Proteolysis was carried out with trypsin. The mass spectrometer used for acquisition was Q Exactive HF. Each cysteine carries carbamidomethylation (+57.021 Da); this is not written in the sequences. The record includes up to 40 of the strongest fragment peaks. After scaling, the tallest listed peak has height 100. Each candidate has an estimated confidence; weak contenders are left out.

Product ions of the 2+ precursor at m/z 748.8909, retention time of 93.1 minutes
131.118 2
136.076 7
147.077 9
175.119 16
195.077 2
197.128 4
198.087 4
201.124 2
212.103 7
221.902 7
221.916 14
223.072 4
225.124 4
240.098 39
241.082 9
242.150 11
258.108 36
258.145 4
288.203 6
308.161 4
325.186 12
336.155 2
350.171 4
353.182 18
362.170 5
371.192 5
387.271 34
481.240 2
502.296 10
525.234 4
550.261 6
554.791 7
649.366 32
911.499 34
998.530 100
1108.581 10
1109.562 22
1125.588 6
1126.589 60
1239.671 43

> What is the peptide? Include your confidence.
EQIQSYVFDVIR, probability 0.99

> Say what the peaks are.
* 175.119 = y1
* 288.203 = y2
* 387.271 = y3
* 502.296 = y4
* 649.366 = y5
* 911.499 = y7
* 998.530 = y8
* 1126.589 = y9
* 1239.671 = y10
* 258.108 = b2
* 371.192 = b3
* 1108.581 = y9-18
* 1109.562 = y9-17
* 554.791 = y9-18^2
* 240.098 = b2-18
* 241.082 = b2-17
* 353.182 = b3-18
* 481.240 = b4-18
* 242.150 = int. QI
* 350.171 = int. SYV
* 362.170 = int. VFD
* 525.234 = int. YVFD
* 136.076 = imm(Y)

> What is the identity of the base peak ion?
Assignment for m/z 998.530: y8, i.e. the last 8 residues (SYVFDVIR), charge 1+.

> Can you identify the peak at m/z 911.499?
m/z 911.499 is due to y7, that is, the last 7 residues (YVFDVIR), charge 1+.

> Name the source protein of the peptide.
Protein PPLZ12 (KK1_028399, A0A151S565), residues 95 to 106.